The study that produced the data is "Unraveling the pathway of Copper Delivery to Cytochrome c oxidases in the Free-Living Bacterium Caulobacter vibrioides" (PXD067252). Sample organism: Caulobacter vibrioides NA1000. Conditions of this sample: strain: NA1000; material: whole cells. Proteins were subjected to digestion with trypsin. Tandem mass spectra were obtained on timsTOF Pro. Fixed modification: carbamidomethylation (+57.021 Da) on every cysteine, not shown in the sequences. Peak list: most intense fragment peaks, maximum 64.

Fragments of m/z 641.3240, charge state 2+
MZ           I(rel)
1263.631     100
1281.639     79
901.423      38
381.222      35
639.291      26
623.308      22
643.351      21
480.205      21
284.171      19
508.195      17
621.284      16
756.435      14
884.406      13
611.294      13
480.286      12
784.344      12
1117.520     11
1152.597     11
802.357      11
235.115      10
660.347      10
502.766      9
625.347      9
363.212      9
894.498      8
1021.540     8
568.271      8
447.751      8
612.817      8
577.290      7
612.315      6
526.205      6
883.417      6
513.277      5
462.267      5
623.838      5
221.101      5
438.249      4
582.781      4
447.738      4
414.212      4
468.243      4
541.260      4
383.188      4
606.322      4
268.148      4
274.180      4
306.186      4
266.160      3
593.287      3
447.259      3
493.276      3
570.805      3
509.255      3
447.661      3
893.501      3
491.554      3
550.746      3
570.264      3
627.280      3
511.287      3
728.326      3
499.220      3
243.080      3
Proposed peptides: {"EMQHLYVPHK": "50%", "EMQHIYVPHK": "50%"}
The sequence fits with Ile and with Leu.
Assignments for the leading candidate: [(1281.639, "prec"), (901.423, "b7"), (381.222, "y3"), (639.291, "b5"), (643.351, "y5"), (284.171, "y2"), (508.195, "b4-H2O"), (621.284, "b5-H2O"), (756.435, "y6"), (884.406, "b7-NH3"), (611.294, "a5"), (480.286, "y4"), (784.344, "b6-H2O"), (1117.520, "b9-H2O"), (1152.597, "y9"), (802.357, "b6"), (502.766, "y8-NH3(2+)"), (363.212, "y3-H2O"), (1021.540, "y8"), (568.271, "b9(2+)"), (526.205, "b4"), (883.417, "b7-H2O"), (414.212, "internal HLY"), (266.160, "y2-H2O"), (447.259, "y7(2+)"), (893.501, "y7"), (511.287, "y8(2+)"), (243.080, "b2-H2O")]